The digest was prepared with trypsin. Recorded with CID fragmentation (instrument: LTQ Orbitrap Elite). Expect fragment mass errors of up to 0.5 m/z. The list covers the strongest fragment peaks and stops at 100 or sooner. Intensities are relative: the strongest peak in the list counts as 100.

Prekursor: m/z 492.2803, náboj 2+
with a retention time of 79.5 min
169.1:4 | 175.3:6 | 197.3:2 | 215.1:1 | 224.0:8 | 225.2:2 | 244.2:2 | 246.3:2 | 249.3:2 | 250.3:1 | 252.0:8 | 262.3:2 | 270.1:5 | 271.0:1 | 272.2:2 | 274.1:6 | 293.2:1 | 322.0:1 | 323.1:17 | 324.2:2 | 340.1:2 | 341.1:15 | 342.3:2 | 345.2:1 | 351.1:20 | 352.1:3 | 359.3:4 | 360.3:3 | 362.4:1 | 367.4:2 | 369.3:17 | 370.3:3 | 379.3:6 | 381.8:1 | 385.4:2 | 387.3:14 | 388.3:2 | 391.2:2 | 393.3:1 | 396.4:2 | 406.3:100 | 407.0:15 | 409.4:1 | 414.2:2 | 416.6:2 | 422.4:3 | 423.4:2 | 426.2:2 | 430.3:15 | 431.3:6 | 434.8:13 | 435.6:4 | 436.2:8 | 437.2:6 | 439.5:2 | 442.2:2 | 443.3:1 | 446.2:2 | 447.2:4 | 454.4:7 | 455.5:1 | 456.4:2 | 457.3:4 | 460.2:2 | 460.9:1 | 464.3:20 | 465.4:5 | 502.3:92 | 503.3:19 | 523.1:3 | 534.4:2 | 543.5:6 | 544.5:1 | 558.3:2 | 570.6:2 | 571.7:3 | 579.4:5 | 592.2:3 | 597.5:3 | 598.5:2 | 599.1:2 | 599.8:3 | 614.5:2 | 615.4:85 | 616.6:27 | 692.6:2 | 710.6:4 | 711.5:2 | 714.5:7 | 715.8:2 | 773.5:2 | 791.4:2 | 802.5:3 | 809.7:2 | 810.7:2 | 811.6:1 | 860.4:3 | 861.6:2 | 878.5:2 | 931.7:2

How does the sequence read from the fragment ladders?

The precursor has m/z 492.2803 and charge 2+, which gives a neutral mass of 982.546 Da.

y ladder, read from the C-terminal end, beginning with water plus a proton (19.018):
y1 175.3: +156.3 = R
y2 274.1: +98.8 = V
y3 387.3: +113.2 = L/I
y4 502.3: +115.0 = D
y5 615.4: +113.1 = L/I
y6 714.5: +99.1 = V
Subtracting the last y ion from MH+: 269.1 = a gap (could be L/I + R, in either order)

These singly charged ions give only part of the sequence: (269.1 Da)VLDLVR. Read L as L or I.

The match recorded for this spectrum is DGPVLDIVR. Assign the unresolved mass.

269.1: DGP, 269.101 by calculation
Peptide mass: 982.545 Da (calculated).

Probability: 99%
Labelled peaks:
mz,ion
175.3,y_1
252.0,y_4^2 or b_3-H2O
270.1,b_3
274.1,y_2
341.1,a_4
351.1,b_4-H2O
352.1,b_4-H2O iso1
369.3,b_4 or y_3-H2O
387.3,y_3
388.3,y_3 iso1
406.3,y_7^2
434.8,y_8^2
464.3,b_5-H2O
465.4,b_5-H2O iso1
502.3,y_4
503.3,y_4 iso1
579.4,b_6-H2O
615.4,y_5
616.6,y_5 iso1
714.5,y_6
791.4,b_8-H2O